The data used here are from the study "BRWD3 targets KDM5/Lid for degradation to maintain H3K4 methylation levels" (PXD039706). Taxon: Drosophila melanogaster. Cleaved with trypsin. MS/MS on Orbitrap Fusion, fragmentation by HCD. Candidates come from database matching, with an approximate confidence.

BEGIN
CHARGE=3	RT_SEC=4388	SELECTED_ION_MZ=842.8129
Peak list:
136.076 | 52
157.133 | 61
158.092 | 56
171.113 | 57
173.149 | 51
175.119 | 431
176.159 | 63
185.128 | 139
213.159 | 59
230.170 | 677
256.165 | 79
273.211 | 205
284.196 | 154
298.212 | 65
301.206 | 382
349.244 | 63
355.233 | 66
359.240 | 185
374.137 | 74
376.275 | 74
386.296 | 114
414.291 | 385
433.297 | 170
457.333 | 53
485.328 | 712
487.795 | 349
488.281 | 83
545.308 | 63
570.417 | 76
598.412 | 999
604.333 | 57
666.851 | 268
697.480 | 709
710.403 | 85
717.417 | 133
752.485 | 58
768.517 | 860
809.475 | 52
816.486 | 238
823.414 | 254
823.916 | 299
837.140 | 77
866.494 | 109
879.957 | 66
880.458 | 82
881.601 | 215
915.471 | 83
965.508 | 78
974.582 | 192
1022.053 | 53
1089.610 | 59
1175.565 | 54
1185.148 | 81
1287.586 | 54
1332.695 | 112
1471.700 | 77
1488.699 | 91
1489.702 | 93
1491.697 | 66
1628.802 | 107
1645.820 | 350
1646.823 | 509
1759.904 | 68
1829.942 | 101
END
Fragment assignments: int LA-CO = 157.13, y1-NH3 = 158.09, int VA = 171.11, y1 = 175.12, int LA = 185.13, int LV = 213.16, whole tag = 230.17, a1 = 273.21, int ALV = 284.20, int LAL = 298.21, b1 = 301.21, int ALVA = 355.23, y3 = 359.24, a2 = 386.30, b2 = 414.29, a3 = 457.33, b3 = 485.33, y6^2+ = 487.80, y4 = 488.28, y7^2+ = 545.31, a4 = 570.42, b4 = 598.41, y9^2+ = 666.85, b5 = 697.48, b6 = 768.52, y12^2+ = 823.41, y12^2+ isotope = 823.92, prec-NH3^3+ = 837.14, y13^2+ = 879.96, y13^2+ isotope = 880.46, b7 = 881.60, y14^2+ = 915.47, y6 = 974.58, y7 = 1089.61, y9 = 1332.70, y12-NH3 = 1628.80, y12 = 1645.82, y12 isotope = 1646.82, y14 = 1829.94
Peptide: [TMT6plex]-ALALVALPTDNEDK[TMT6plex]EEALR
Certainty: 99%
Modified residues: a TMT 6/10/11-plex tag on the N-terminus and a TMT 6/10/11-plex tag on K14
Formula: C105[13C]8H190N26[15N]2O36
Precursor mass error: +2.5 ppm
Bonds covered: 13 of 18
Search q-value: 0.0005
Protein match: Staphylococcal nuclease domain-containing protein 1 (Tudor-SN, Q9W0S7)
Protein's organism: Drosophila melanogaster
Precursor neutral mass: 2525.417 Da
Cleavage: one end was not made by the enzyme
Stretches of unproven order: P8-D10, N11-E12, K14-E15, A17-L18